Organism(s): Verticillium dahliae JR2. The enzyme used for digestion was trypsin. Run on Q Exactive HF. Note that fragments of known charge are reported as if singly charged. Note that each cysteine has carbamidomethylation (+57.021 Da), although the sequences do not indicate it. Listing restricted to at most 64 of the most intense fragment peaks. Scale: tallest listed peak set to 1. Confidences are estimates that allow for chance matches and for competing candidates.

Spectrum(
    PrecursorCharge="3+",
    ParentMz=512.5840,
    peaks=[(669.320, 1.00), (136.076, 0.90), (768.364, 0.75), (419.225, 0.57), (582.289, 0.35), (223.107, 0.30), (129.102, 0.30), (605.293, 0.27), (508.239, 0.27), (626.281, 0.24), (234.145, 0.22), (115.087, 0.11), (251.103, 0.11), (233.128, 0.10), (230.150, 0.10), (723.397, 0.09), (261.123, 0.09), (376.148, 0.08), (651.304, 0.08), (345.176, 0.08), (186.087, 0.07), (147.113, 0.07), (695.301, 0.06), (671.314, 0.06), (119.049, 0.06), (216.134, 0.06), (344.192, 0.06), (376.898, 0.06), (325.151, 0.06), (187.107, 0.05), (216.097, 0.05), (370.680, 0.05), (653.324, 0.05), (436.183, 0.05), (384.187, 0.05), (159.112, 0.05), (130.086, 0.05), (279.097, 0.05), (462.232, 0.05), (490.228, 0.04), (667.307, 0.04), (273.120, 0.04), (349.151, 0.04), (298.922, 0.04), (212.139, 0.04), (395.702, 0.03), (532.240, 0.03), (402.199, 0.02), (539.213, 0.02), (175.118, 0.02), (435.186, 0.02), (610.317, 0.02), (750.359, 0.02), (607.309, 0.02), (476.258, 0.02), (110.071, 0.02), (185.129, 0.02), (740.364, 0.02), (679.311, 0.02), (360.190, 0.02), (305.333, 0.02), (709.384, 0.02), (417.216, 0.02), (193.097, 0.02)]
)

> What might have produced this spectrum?
#1 TKYDPYVSYGQSK (0.99)

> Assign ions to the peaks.
129.102 = y1-H2O, 130.086 = y1-NH3, 136.076 = imm. Y, 147.113 = y1, 159.112 = int. VS-CO, 186.087 = int. GQ, 187.107 = int. VS, 212.139 = b2-H2O, 216.097 = int. QS, 216.134 = y2-H2O, 223.107 = int. SY-CO, 230.150 = b2, 233.128 = int. PY-CO, 234.145 = y2, 251.103 = int. SY, 261.123 = int. PY, 273.120 = int. GQS, 279.097 = int. YD, 344.192 = y3-H2O, 345.176 = y3-NH3, 349.151 = int. YGQ, 360.190 = int. PYV, 376.148 = int. YDP, 402.199 = y4-NH3, 419.225 = y4, 436.183 = int. SYGQ, 490.228 = b4-H2O, 508.239 = b4, 539.213 = int. YDPY, 582.289 = y5, 605.293 = b5, 651.304 = y6-H2O, 667.307 = int. PYVSYG, 669.320 = y6, 740.364 = a6, 768.364 = b6

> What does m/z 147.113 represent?
For m/z 147.113, the assignment is y1: the last residue (K), charge 1+.

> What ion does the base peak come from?
m/z: 669.320 | Ion: y6 | Description: the last 6 residues (SYGQSK), charge 1+

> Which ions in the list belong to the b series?
b2, b4, b5 and b6.

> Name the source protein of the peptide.
WW domain-containing oxidoreductase (BJF96_g8379, A0AA44WFS7), residues 193 to 205; number of other genes with the same peptide: 1.